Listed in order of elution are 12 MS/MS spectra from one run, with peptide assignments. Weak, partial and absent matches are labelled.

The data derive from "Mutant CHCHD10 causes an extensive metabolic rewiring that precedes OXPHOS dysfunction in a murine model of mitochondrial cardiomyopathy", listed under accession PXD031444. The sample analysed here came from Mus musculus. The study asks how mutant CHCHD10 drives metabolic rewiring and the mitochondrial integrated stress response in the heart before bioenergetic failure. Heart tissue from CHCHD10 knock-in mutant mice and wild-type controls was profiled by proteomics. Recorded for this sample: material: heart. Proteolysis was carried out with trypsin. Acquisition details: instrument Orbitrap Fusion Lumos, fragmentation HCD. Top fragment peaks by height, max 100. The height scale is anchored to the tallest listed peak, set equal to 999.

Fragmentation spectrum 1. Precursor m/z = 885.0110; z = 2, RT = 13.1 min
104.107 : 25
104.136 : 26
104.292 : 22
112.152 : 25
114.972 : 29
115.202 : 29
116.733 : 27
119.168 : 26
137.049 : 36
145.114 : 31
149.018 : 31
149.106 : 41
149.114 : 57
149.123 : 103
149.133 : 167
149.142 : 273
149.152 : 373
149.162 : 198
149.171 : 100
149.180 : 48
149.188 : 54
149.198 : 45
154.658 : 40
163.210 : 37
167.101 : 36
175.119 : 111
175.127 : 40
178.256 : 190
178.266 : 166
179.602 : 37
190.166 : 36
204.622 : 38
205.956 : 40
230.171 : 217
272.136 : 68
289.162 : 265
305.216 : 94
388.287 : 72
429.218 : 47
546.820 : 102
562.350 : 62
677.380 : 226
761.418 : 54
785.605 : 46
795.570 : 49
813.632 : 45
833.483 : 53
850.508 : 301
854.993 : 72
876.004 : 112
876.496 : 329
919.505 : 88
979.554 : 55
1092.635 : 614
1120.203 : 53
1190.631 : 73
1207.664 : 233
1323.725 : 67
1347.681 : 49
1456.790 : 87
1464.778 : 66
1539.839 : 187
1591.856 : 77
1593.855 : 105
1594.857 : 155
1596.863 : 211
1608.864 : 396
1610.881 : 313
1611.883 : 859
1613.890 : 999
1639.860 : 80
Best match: K[TMTpro]EDIEK[TMTpro]ENR
Confidence: low, 60%
Also possible: [TMTpro]-KEDIEK[TMTpro]ENR [very low, 20%]
Too few site-determining ions to place the modification firmly.
Observed mass: 1768.007 Da
Peak identities (top candidate): 175.119 (y1) | 272.136 (y2-NH3) | 289.162 (y2) | 305.216 (intact tag) | 546.820 (y6(2+)) | 562.350 (b2) | 677.380 (b3) | 833.483 (y4-NH3) | 850.508 (y4) | 876.004 (p-H2O(2+)) | 876.496 (p-NH3(2+)) | 919.505 (b5) | 979.554 (y5) | 1092.635 (y6) | 1190.631 (y7-NH3) | 1207.664 (y7)

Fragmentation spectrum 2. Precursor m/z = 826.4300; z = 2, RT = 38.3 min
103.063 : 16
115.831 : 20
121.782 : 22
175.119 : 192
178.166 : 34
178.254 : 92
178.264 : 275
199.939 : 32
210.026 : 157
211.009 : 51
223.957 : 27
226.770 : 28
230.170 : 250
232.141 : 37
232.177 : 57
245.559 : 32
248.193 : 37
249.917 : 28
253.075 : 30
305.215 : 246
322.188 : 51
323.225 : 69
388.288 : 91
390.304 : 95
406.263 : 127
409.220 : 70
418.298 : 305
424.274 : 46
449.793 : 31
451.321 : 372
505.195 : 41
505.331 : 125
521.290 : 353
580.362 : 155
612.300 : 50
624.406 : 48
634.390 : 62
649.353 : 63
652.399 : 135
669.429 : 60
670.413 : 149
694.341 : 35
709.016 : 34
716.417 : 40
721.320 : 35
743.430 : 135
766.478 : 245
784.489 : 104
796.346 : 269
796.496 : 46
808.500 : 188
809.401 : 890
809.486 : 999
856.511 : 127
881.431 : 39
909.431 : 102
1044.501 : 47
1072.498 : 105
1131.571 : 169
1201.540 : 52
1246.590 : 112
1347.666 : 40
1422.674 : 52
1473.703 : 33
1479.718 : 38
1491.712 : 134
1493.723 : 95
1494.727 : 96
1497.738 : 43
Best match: [TMTpro]-TN[Deamidated]C[Carbamidomethyl]DLYEK[TMTpro]
Confidence: high, 99%
Cleavages seen: 6 of 7; Observed mass: 1650.845 Da
Peak identities: 305.215 (intact tag) | 406.263 (b1) | 451.321 (y1) | 521.290 (b2) | 580.362 (y2) | 743.430 (y3) | 796.346 (b4) | 856.511 (y4) | 909.431 (b5) | 1044.501 (a6) | 1072.498 (b6) | 1131.571 (y6) | 1201.540 (b7) | 1246.590 (y7)

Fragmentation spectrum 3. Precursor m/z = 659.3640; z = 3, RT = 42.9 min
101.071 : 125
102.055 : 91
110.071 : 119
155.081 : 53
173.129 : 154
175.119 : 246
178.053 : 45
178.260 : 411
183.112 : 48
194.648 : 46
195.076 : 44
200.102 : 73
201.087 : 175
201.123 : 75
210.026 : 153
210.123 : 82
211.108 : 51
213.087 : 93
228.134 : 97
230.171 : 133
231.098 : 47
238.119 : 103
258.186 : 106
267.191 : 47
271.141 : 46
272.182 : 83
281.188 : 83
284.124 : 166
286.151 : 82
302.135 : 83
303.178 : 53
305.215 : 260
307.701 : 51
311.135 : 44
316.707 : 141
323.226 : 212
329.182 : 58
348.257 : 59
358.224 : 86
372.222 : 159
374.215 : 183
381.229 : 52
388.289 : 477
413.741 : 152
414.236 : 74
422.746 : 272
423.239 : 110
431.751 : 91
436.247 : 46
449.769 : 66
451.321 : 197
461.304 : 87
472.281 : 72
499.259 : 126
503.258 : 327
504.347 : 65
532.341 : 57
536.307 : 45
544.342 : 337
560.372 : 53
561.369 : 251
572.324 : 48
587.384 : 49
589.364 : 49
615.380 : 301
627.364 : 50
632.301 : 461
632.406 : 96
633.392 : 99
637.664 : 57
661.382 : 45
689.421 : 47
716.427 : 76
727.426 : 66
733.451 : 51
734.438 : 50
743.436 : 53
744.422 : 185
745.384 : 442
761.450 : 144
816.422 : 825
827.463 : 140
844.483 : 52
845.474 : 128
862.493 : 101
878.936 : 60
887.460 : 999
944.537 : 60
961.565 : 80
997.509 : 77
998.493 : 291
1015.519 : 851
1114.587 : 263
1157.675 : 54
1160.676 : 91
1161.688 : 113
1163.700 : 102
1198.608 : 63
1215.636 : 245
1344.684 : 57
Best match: QK[TMTpro]AETVQAALEEAQR
Confidence: high, 99%
Cleavages seen: 13 of 14; Observed mass: 1975.070 Da
Peak identities: 101.071 (a1) | 102.055 (E immonium) | 173.129 (int TV-CO) | 175.119 (y1) | 183.112 (int TV-H2O) | 200.102 (int QA) | 201.087 (int AE) | 201.123 (int TV) | 213.087 (int ET-H2O) | 228.134 (int VQ) | 231.098 (int ET) | 271.141 (int QAA) | 272.182 (b2-H2O(2+)) | 281.188 (b2(2+)) | 284.124 (int AET-H2O) | 286.151 (y2-NH3) | 302.135 (int AET) | 303.178 (y2) | 305.215 (intact tag) | 307.701 (b3-H2O(2+)) | 316.707 (b3(2+)) | 329.182 (int TVQ) | 372.222 (b4-H2O(2+)) | 374.215 (y3) | 381.229 (b4(2+)) | 422.746 (b5-H2O(2+)) | 423.239 (b5-NH3(2+)) | 431.751 (b5(2+)) | 472.281 (b6-H2O(2+)) | 499.259 (y9-H2O(2+)) | 503.258 (y4) | 504.347 (int K[TMTpro]A) | 536.307 (b7-H2O(2+)) | 544.342 (b2-NH3) | 561.369 (b2) | 572.324 (b8-NH3(2+)) | 615.380 (b3-NH3) | 632.301 (y5) | 632.406 (b3) | 633.392 (int K[TMTpro]AE) | 733.451 (a4) | 734.438 (int K[TMTpro]AET) | 743.436 (b4-H2O) | 744.422 (b4-NH3) | 745.384 (y6) | 761.450 (b4) | 816.422 (y7) | 844.483 (b5-H2O) | 845.474 (b5-NH3) | 862.493 (b5) | 887.460 (y8) | 944.537 (b6-NH3) | 961.565 (b6) | 997.509 (y9-H2O) | 998.493 (y9-NH3) | 1015.519 (y9) | 1114.587 (y10) | 1198.608 (y11-NH3) | 1215.636 (y11) | 1344.684 (y12)

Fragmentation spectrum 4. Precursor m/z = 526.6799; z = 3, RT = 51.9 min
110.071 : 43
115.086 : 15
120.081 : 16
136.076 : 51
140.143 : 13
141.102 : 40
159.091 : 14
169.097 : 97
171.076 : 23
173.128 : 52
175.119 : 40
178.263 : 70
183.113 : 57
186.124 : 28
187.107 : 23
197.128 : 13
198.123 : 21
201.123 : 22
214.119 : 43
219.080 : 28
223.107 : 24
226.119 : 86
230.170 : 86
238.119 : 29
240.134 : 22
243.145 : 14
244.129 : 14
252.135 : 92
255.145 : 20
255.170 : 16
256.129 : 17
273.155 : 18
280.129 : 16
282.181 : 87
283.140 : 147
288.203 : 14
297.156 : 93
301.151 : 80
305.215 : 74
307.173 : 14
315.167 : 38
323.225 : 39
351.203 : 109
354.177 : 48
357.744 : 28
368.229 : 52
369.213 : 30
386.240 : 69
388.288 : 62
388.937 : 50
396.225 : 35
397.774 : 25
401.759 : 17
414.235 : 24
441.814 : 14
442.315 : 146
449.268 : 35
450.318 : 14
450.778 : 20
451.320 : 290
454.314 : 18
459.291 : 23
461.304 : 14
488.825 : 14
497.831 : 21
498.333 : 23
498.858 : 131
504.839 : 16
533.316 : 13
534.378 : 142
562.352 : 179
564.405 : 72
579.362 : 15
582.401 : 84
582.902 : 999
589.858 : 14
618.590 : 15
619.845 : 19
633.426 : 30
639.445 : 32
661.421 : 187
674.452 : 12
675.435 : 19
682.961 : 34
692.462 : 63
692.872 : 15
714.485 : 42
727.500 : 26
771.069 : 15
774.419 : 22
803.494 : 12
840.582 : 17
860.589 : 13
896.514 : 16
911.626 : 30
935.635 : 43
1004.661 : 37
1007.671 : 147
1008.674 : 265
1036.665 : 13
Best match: GGVSLPALK[TMTpro]K[TMTpro]
Confidence: high, 99%
Cleavages seen: 7 of 9; Observed mass: 1577.018 Da
Peak identities: 186.124 (a3) | 214.119 (b3) | 226.119 (int GVS-H2O) | 244.129 (int GVS) | 273.155 (a4) | 282.181 (int LPA) | 283.140 (b4-H2O) | 301.151 (b4) | 305.215 (intact tag) | 369.213 (int SLPA) | 386.240 (a5) | 396.225 (b5-H2O) | 414.235 (b5) | 442.315 (y2(2+)) | 451.320 (y1) | 498.858 (y3(2+)) | 534.378 (y4(2+)) | 582.902 (y5(2+)) | 639.445 (y6(2+)) | 674.452 (y7-NH3(2+)) | 682.961 (y7(2+)) | 714.485 (int PALK[TMTpro])

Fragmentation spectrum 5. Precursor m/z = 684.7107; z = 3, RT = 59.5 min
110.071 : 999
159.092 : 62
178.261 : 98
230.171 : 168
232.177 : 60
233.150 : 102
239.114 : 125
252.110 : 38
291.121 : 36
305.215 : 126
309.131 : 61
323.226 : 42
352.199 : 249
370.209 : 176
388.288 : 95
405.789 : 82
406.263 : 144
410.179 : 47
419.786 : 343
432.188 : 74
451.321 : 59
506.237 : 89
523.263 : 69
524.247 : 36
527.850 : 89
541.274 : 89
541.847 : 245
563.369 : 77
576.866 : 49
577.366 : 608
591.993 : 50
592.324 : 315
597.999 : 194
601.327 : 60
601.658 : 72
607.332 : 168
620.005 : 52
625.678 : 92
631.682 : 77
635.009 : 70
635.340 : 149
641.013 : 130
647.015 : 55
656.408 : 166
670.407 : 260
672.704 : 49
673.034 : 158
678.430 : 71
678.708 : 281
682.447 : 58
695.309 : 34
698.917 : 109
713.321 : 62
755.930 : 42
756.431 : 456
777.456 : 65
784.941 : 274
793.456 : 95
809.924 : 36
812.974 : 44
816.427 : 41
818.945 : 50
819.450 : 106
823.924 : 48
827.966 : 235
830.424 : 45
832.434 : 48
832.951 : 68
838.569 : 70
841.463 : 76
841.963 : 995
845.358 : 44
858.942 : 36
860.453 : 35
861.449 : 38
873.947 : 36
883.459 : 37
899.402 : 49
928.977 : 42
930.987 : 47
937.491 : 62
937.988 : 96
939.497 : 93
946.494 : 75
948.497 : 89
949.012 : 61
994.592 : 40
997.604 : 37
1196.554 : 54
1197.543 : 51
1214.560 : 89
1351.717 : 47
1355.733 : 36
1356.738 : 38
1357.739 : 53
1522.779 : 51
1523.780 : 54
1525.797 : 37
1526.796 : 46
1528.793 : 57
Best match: [TMTpro]-TK[TMTpro]PFAWGDGNHTL
Confidence: high, 99%
Cleavages seen: 10 of 12; Observed mass: 2051.110 Da
Peak identities: 110.071 (H immonium) | 159.092 (W immonium) | 233.150 (y2) | 239.114 (int HT) | 252.110 (int NH) | 305.215 (intact tag) | 309.131 (int GNH) | 352.199 (y3-H2O) | 370.209 (y3) | 406.263 (b1) | 410.179 (int GNHT) | 419.786 (b2(2+)) | 523.263 (y5-H2O) | 524.247 (y5-NH3) | 541.274 (y5) | 541.847 (b4(2+)) | 577.366 (b5(2+)) | 670.407 (b6(2+)) | 678.708 (p-H2O(3+)) | 695.309 (y7-H2O) | 698.917 (b7(2+)) | 713.321 (y7) | 756.431 (b8(2+)) | 784.941 (b9(2+)) | 832.951 (b10-H2O(2+)) | 838.569 (b2) | 841.963 (b10(2+)) | 899.402 (y8) | 1196.554 (y11-H2O) | 1197.543 (y11-NH3) | 1214.560 (y11)

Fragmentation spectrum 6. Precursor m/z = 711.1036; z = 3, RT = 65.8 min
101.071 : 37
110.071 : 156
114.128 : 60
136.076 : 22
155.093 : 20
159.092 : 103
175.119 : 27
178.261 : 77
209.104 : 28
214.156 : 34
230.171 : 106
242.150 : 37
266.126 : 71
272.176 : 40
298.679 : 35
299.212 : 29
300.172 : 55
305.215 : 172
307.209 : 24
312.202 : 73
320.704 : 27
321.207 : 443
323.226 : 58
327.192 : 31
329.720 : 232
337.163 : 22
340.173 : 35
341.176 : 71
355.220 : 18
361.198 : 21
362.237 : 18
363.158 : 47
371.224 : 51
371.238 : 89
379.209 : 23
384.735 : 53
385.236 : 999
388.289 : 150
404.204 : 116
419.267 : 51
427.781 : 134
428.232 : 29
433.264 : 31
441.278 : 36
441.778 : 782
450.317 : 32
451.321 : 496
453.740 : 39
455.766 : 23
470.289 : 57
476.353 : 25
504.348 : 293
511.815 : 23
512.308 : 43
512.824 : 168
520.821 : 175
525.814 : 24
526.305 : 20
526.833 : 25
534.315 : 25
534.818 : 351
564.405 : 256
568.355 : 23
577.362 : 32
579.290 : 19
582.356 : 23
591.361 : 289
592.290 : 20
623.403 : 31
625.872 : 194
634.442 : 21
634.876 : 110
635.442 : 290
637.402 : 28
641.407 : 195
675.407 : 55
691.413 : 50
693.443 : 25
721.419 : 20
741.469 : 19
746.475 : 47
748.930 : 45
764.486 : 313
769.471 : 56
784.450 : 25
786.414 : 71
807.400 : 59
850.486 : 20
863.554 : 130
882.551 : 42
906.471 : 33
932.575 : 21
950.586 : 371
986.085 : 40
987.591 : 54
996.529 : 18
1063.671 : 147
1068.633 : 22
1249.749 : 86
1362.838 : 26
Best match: [TMTpro]-KAHQLWLSVEALK[TMTpro]
Confidence: low, 60%
Also possible: K[TMTpro]AHQLWLSVEALK[TMTpro] [low, 40%]
Too few site-determining ions to place the modification firmly.
Observed mass: 2130.289 Da
Peak identities (top candidate): 101.071 (Q immonium) | 110.071 (H immonium) | 159.092 (W immonium) | 209.104 (int AH) | 214.156 (int QL-CO) | 242.150 (int QL) | 266.126 (int HQ) | 272.176 (int LW-CO) | 300.172 (int LW) | 305.215 (intact tag) | 312.202 (b3-H2O(2+)) | 321.207 (b3(2+)) | 337.163 (int AHQ) | 379.209 (int HQL) | 385.236 (b4(2+)) | 428.232 (int QLW) | 433.264 (b5-NH3(2+)) | 441.778 (b5(2+)) | 451.321 (y1) | 476.353 (a2) | 504.348 (b2) | 525.814 (b6-H2O(2+)) | 526.305 (b6-NH3(2+)) | 534.818 (b6(2+)) | 564.405 (y2) | 582.356 (b7-H2O(2+)) | 591.361 (b7(2+)) | 625.872 (b8-H2O(2+)) | 634.876 (b8(2+)) | 635.442 (y3) | 641.407 (b3) | 675.407 (b9-H2O(2+)) | 741.469 (a4) | 746.475 (y4-H2O) | 748.930 (b10(2+)) | 764.486 (y4) | 769.471 (b4) | 784.450 (b11(2+)) | 863.554 (y5) | 882.551 (b5) | 932.575 (y6-H2O) | 950.586 (y6) | 1063.671 (y7) | 1068.633 (b6) | 1249.749 (y8) | 1362.838 (y9)

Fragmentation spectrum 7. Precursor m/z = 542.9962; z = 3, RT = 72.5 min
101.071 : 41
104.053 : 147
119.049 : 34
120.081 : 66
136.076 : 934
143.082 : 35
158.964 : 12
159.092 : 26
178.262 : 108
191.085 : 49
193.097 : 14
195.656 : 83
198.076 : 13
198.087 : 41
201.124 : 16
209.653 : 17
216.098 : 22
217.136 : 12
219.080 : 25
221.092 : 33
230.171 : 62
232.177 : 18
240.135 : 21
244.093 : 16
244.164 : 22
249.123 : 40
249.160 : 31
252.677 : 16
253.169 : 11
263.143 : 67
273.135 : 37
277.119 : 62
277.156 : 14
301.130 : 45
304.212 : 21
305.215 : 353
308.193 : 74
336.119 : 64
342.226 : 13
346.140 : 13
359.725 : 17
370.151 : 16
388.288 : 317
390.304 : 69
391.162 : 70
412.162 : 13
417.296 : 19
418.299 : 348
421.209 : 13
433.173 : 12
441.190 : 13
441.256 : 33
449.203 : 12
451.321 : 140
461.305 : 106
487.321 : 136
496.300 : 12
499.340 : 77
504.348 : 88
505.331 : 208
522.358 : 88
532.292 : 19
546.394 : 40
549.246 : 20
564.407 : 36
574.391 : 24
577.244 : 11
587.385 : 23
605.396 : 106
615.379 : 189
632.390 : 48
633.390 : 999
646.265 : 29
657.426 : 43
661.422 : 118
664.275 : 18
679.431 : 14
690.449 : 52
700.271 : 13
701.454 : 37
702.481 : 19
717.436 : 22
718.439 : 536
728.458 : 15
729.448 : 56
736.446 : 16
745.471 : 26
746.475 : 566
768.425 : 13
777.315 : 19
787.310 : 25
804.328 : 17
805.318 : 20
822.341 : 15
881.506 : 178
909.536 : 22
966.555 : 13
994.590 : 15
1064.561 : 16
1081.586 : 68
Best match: [TMTpro]-ISQLYGD[Dehydrated]LK[TMTpro]
Confidence: fairly high, 85%
Cleavages seen: 8 of 8; Observed mass: 1625.967 Da
Peak identities: 101.071 (Q immonium) | 136.076 (Y immonium) | 193.097 (int YG-CO) | 198.087 (int SQ-H2O) | 216.098 (int SQ) | 221.092 (int YG) | 249.160 (int LY-CO) | 277.156 (int LY) | 305.215 (intact tag) | 359.725 (y4(2+)) | 390.304 (a1) | 418.299 (b1) | 441.256 (y5(2+)) | 451.321 (y1) | 487.321 (b2-H2O) | 505.331 (b2) | 546.394 (y2-H2O) | 564.407 (y2) | 605.396 (a3) | 615.379 (b3-H2O) | 633.390 (b3) | 661.422 (y3) | 718.439 (y4) | 728.458 (b4-H2O) | 729.448 (b4-NH3) | 746.475 (b4) | 881.506 (y5) | 909.536 (b5) | 966.555 (b6) | 994.590 (y6)

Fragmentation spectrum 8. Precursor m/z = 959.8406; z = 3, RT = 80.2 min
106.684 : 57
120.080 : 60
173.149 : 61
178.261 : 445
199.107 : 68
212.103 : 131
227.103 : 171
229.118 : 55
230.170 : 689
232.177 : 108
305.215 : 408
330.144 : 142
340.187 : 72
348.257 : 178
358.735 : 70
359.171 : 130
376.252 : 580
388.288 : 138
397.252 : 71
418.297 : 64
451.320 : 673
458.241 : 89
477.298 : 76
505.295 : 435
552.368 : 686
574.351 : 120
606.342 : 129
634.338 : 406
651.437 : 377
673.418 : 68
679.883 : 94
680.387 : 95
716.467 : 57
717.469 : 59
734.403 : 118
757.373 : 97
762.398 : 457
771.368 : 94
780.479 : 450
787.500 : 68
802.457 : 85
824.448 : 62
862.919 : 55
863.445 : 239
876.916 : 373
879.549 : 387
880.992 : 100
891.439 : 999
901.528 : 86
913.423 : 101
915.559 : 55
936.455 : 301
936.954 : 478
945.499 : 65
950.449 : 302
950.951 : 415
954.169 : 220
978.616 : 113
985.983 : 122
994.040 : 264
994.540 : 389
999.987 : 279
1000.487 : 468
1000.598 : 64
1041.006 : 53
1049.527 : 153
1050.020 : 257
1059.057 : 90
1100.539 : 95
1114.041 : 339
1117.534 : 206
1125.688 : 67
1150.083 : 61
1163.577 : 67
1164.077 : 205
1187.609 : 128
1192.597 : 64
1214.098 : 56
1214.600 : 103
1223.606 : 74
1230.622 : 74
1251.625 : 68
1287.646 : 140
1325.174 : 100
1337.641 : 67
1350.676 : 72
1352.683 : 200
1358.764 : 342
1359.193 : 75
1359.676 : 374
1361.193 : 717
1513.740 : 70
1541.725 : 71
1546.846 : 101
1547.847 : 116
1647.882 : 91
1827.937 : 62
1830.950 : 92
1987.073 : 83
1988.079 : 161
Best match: [TMTpro]-AEEQEPELTSTPNFVVEVTK[TMTpro] and a sodium ion in place of a proton (+21.982 Da), position not fixed by the fragments
Confidence: fairly high, 90%
Observed mass: 2876.500 Da
Peak identities: 120.080 (F immonium) | 305.215 (intact tag) | 340.187 (int PEL) | 348.257 (a1) | 359.171 (int PNF) | 376.252 (b1) | 451.320 (y1) | 458.241 (int PNFV) | 477.298 (a2) | 505.295 (b2) | 552.368 (y2) | 606.342 (a3) | 634.338 (b3) | 651.437 (y3) | 679.883 (y9(2+)) | 680.387 (y9(2+) iso1) | 734.403 (a4) | 762.398 (b4) | 802.457 (y4) | 824.448 (y12(2+)) | 863.445 (a5) | 880.992 (y13(2+)) | 891.439 (b5) | 901.528 (y5) | 954.169 (p-NH3(3+)) | 994.040 (y15(2+)) | 994.540 (y15(2+) iso1) | 1000.598 (y6) | 1117.534 (b7) | 1230.622 (b8) | 1251.625 (y19(2+)) | 1358.764 (y9) | 1546.846 (y11) | 1547.847 (y11 iso1) | 1647.882 (y12) | 1987.073 (y15) | 1988.079 (y15 iso1)

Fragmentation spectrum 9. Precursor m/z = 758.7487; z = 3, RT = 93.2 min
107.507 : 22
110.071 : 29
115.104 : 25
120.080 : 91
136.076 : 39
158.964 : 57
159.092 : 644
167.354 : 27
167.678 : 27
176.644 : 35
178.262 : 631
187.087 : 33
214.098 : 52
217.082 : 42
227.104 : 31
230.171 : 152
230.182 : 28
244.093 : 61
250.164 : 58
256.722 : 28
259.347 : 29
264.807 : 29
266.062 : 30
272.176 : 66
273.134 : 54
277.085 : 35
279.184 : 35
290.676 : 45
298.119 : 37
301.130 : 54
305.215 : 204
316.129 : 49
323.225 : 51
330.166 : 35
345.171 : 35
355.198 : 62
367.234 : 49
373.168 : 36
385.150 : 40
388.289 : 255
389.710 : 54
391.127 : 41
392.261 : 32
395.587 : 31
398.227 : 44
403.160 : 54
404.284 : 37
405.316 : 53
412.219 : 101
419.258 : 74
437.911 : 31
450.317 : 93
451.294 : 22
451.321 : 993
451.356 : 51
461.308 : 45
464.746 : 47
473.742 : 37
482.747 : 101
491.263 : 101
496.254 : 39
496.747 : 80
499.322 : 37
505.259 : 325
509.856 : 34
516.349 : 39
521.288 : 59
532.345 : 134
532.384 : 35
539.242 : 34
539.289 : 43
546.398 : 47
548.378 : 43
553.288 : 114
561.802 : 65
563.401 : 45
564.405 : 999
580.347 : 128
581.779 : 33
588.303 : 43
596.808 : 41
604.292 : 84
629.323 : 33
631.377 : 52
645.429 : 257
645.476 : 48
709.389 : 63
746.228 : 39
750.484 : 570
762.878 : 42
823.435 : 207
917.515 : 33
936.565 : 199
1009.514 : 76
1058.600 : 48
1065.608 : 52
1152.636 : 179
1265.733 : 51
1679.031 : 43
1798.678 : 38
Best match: K[TMTpro]M[Oxidation]ENWLSEWWLK[TMTpro]
Confidence: fairly high, 95%
Cleavages seen: 10 of 11; Observed mass: 2273.224 Da
Peak identities: 159.092 (W immonium) | 217.082 (int SE) | 244.093 (int EN) | 273.134 (int NW-CO) | 277.085 (int M[Oxidation]E) | 290.676 (b2(2+)) | 298.119 (int EW-H2O) | 301.130 (int NW) | 305.215 (intact tag) | 316.129 (int EW) | 330.166 (int LSE) | 345.171 (int WW-CO) | 355.198 (b3(2+)) | 367.234 (y3-NH3(2+)) | 373.168 (int WW) | 385.150 (int SEW-H2O) | 391.127 (int M[Oxidation]EN) | 403.160 (int SEW) | 405.316 (a1) | 412.219 (b4(2+)) | 451.321 (y1) | 496.254 (b5-H2O(2+)) | 496.747 (b5-NH3(2+)) | 505.259 (b5(2+)) | 516.349 (b2-CH4SO) | 546.398 (y2-H2O) | 553.288 (b6-NH3(2+)) | 561.802 (b6(2+)) | 564.405 (y2) | 580.347 (b2) | 596.808 (b7-NH3(2+)) | 709.389 (b3) | 750.484 (y3) | 762.878 (b9(2+)) | 823.435 (b4) | 936.565 (y4) | 1009.514 (b5) | 1058.600 (b6-CH4SO) | 1065.608 (y5) | 1152.636 (y6) | 1265.733 (y7)

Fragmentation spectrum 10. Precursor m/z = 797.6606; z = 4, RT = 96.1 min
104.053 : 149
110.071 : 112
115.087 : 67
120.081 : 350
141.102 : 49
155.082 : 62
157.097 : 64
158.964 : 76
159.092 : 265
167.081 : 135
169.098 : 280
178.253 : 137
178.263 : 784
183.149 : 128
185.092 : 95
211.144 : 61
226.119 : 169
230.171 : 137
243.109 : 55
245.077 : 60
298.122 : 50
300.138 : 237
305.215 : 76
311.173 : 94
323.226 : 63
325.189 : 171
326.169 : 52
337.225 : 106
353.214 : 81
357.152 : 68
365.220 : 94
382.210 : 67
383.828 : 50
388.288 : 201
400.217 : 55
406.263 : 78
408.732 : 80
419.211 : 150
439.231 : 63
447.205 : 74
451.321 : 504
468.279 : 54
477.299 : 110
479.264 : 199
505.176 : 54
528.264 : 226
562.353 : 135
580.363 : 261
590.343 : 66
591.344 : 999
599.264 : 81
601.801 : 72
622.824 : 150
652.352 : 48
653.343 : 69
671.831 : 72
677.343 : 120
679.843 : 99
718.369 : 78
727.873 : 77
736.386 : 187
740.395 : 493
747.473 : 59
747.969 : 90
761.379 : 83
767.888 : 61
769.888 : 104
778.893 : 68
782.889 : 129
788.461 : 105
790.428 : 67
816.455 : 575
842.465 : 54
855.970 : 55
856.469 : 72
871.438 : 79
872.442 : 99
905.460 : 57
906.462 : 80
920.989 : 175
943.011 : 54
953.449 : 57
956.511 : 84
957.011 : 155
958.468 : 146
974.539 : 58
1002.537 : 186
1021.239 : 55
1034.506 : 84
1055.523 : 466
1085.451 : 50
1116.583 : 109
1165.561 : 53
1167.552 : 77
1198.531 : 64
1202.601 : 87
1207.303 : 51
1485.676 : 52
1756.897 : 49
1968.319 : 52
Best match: [TMTpro]-TANPQWNQNITLPAMFPSMC[Carbamidomethyl]EK[TMTpro] isolated at M+1
Confidence: high, 99%
Cleavages seen: 13 of 21; Observed mass: 3186.613 Da (M+1 peak)
Peak identities: 104.053 (M immonium) | 120.081 (F immonium) | 141.102 (int PA-CO) | 157.097 (int PS-CO) | 159.092 (W immonium) | 167.081 (int PS-H2O) | 169.098 (int PA) | 183.149 (int LP-CO) | 185.092 (int PS) | 211.144 (int LP) | 226.119 (int PQ) | 243.109 (int NQ) | 300.138 (int PAM) | 305.215 (intact tag) | 357.152 (int NQN) | 406.263 (b1) | 447.205 (int PAMF) | 451.321 (y1) | 477.299 (b2) | 528.264 (y6(2+)) | 562.353 (y2-H2O) | 580.363 (y2) | 591.344 (b3) | 601.801 (y7(2+)) | 740.395 (y3) | 788.461 (a5) | 816.455 (b5) | 871.438 (y4) | 872.442 (y4 iso1) | 906.462 (y13-NH3(2+)) | 958.468 (y5) | 974.539 (a6) | 1002.537 (b6) | 1055.523 (y6) | 1116.583 (b7) | 1202.601 (y7)

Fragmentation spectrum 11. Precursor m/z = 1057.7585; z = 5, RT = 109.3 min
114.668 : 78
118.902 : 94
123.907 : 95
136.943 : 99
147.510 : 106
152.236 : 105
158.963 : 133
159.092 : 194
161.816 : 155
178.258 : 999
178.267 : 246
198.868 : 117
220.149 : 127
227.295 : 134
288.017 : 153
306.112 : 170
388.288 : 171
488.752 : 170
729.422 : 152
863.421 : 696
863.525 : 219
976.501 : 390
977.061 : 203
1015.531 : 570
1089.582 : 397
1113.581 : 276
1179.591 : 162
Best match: [TMTpro]-NSNENLLPGYLK[TMTpro]PETMVMMWTPVPNTEMSWDK[TMTpro]EGK[TMTpro] isolated at M+1
Confidence: low, 60%
Observed mass: 5283.756 Da (M+1 peak)
Peak identities: 159.092 (W immonium) | 729.422 (y7(2+)) | 863.421 (b5) | 976.501 (b6) | 1015.531 (y12(2+)) | 1089.582 (b7) | 1113.581 (y14(2+))

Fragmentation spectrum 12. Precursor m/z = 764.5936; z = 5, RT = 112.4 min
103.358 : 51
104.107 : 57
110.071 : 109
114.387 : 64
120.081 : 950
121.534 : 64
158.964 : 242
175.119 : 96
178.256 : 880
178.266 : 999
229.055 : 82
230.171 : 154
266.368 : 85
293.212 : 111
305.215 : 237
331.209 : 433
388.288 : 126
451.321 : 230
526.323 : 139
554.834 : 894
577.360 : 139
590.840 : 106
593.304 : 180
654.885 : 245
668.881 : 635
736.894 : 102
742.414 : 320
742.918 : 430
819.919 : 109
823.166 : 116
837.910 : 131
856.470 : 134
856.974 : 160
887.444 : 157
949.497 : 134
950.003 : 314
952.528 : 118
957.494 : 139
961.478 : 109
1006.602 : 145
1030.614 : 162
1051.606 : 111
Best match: [TMTpro]-EK[TMTpro]GQGPMFLDADFVAFTNHFNHIFDGVR isolated at M+1
Confidence: fairly high, 85%
Cleavages seen: 12 of 27; Observed mass: 3817.932 Da (M+1 peak)
Peak identities: 110.071 (H immonium) | 120.081 (F immonium) | 175.119 (y1) | 305.215 (intact tag) | 331.209 (y3) | 526.323 (b4(2+)) | 554.834 (b5(2+)) | 593.304 (y5) | 668.881 (b7(2+)) | 742.414 (b8(2+)) | 742.918 (b8(2+) iso1) | 837.910 (y14(2+)) | 856.470 (b10(2+)) | 856.974 (b10(2+) iso1) | 887.444 (y15(2+)) | 949.497 (b12(2+)) | 950.003 (b12(2+) iso1) | 957.494 (y8)